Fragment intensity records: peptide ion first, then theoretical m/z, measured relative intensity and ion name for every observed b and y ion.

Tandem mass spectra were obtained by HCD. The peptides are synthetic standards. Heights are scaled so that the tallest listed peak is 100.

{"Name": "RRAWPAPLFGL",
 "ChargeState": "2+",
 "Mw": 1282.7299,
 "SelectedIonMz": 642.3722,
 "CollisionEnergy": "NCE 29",
 "peakList": [[132.102,17,"y_1"],[189.123,18,"y_2"],[313.210,15,"b_2"],[336.192,29,"y_3"],[369.712,8,"b_6²⁺"],[384.247,13,"b_3"],[418.238,22,"b_7²⁺"],[474.780,80,"b_8²⁺"],[546.329,64,"y_5"],[548.314,100,"b_9²⁺"],[570.326,13,"b_4"],[576.825,46,"b_10²⁺"],[714.419,15,"y_7"],[738.416,31,"b_6"],[900.498,17,"y_8"],[948.553,22,"b_8"]]}

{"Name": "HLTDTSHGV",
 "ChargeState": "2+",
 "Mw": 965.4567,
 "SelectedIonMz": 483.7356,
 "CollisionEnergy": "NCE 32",
 "peakList": [[118.086,1,"y_1"],[175.108,7,"y_2"],[251.150,100,"b_2"],[308.140,2,"y_6²⁺"],[312.167,49,"y_3"],[352.198,5,"b_3"],[396.685,25,"b_7²⁺"],[399.199,10,"y_4"],[425.196,25,"b_8²⁺"],[467.225,13,"b_4"],[500.246,18,"y_5"],[568.273,6,"b_5"],[615.273,10,"y_6"],[655.305,39,"b_6"],[716.321,66,"y_7"],[829.405,33,"y_8"]]}

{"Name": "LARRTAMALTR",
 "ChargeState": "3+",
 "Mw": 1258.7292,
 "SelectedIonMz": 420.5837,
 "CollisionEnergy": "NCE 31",
 "peakList": [[175.119,65,"y_1"],[185.128,8,"b_2"],[249.169,23,"b_4²⁺"],[276.167,23,"y_2"],[296.168,4,"y_5²⁺"],[299.693,8,"b_5²⁺"],[335.211,4,"b_6²⁺"],[389.251,46,"y_3"],[400.732,8,"b_7²⁺"],[436.250,35,"b_8²⁺"],[460.288,100,"y_4"],[492.792,46,"b_9²⁺"],[543.316,35,"b_10²⁺"],[591.328,38,"y_5"],[662.365,19,"y_6"],[763.413,12,"y_7"]]}

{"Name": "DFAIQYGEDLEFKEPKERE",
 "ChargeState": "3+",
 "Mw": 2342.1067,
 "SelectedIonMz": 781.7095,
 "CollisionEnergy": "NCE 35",
 "peakList": [[148.060,4,"y_1"],[263.103,100,"b_2"],[304.162,8,"y_2"],[329.680,2,"y_5²⁺"],[334.140,87,"b_3"],[433.204,4,"y_3"],[447.224,7,"b_4"],[458.248,2,"y_7²⁺"],[531.783,5,"y_8²⁺"],[561.299,2,"y_4"],[596.304,4,"y_9²⁺"],[652.846,8,"y_10²⁺"],[658.352,57,"y_5"],[710.359,8,"y_11²⁺"],[774.881,4,"y_12²⁺"],[787.394,22,"y_6"],[803.391,25,"y_13²⁺"],[884.923,27,"y_14²⁺"],[915.489,14,"y_7"],[948.952,9,"y_15²⁺"],[1005.494,5,"y_16²⁺"],[1041.013,3,"y_17²⁺"],[1062.558,15,"y_8"],[1191.600,8,"y_9"],[1304.684,3,"y_10"],[1419.711,2,"y_11"]]}

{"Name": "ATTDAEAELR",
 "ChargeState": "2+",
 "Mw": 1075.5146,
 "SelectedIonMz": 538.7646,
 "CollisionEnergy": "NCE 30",
 "peakList": [[173.092,52,"b_2"],[175.119,9,"y_1"],[288.203,31,"y_2"],[344.685,2,"y_6²⁺"],[389.167,12,"b_4"],[402.198,2,"y_7²⁺"],[417.246,16,"y_3"],[452.722,14,"y_8²⁺"],[460.204,5,"b_5"],[488.283,65,"y_4"],[503.246,5,"y_9²⁺"],[589.246,1,"b_6"],[617.325,71,"y_5"],[688.362,91,"y_6"],[803.389,84,"y_7"],[904.437,100,"y_8"],[1005.485,3,"y_9"]]}

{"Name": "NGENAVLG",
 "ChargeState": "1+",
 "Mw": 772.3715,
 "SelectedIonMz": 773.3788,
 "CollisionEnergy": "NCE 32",
 "peakList": [[172.072,17,"b_2"],[189.123,4,"y_2"],[301.114,47,"b_3"],[415.157,21,"b_4"],[486.194,100,"b_5"],[585.263,29,"b_6"],[698.347,9,"b_7"]]}

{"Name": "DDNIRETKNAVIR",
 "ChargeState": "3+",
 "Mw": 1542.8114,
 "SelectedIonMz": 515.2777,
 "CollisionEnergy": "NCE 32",
 "peakList": [[175.119,19,"y_1"],[231.061,14,"b_2"],[286.679,3,"y_5²⁺"],[288.203,17,"y_2"],[307.648,1,"b_5²⁺"],[345.104,10,"b_3"],[350.727,7,"y_6²⁺"],[387.271,29,"y_3"],[401.251,12,"y_7²⁺"],[458.309,59,"y_4"],[465.772,1,"y_8²⁺"],[486.741,4,"b_8²⁺"],[543.762,8,"b_9²⁺"],[572.352,100,"y_5"],[579.281,5,"b_10²⁺"],[600.365,17,"y_10²⁺"],[614.289,5,"b_5"],[657.386,30,"y_11²⁺"],[700.446,6,"y_6"],[714.900,7,"y_12²⁺"],[743.332,12,"b_6"],[844.380,16,"b_7"],[930.537,1,"y_8"],[972.474,10,"b_8"]]}

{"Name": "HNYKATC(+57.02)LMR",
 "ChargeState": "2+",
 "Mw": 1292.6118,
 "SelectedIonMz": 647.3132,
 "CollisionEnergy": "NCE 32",
 "peakList": [[175.119,19,"y_1"],[252.109,100,"b_2"],[306.159,4,"y_2"],[415.172,17,"b_3"],[419.243,3,"y_3"],[440.231,8,"y_7²⁺"],[521.762,5,"y_8²⁺"],[543.267,4,"b_4"],[578.784,44,"y_9²⁺"],[579.274,23,"y_4"],[614.305,3,"b_5"],[680.322,24,"y_5"],[751.359,56,"y_6"],[879.454,58,"y_7"],[1042.517,94,"y_8"],[1156.560,52,"y_9"]]}

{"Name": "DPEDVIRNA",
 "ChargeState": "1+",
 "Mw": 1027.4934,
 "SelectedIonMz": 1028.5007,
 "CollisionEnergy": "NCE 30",
 "peakList": [[360.199,1,"y_3"],[457.157,3,"b_4"],[556.225,4,"b_5"],[572.352,14,"y_5"],[687.378,5,"y_6"],[825.410,2,"b_7"],[913.474,100,"y_8"]]}